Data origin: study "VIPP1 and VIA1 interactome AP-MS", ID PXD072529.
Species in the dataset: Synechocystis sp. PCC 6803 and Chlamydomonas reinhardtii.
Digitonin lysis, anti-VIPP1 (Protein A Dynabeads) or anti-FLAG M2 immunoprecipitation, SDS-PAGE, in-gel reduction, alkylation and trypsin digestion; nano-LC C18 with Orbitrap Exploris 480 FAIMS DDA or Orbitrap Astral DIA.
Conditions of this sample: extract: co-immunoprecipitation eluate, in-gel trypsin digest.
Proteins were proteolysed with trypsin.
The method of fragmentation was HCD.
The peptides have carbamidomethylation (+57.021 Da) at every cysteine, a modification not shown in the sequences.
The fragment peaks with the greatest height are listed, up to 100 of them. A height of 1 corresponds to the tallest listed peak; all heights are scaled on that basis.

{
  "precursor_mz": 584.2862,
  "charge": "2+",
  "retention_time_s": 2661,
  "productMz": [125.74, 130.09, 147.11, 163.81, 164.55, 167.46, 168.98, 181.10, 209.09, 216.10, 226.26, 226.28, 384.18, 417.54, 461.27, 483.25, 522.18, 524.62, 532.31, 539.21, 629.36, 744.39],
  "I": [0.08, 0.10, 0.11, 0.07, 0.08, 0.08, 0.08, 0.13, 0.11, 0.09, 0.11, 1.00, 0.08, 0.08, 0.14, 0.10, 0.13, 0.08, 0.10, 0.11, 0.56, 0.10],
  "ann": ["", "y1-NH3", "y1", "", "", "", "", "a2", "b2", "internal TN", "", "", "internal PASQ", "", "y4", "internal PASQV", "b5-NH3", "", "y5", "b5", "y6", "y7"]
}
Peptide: [Gln->pyro-Glu]-QPTNDPASQVK
Confidence: confident
Mods: cyclisation to pyroglutamate on the N-terminus | Molecular formula: C49H78N14O19 | Calculated monoisotopic mass: 1166.5568 Da | Precursor error: +0.9 ppm | Intensity explained: 53% | Bonds covered: 6 of 10 | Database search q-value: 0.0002 | Organism: Chlamydomonas reinhardtii | Observed mass: 1166.558 Da | Stretches of unproven order: Q1-P2, T3-N4, S8-V10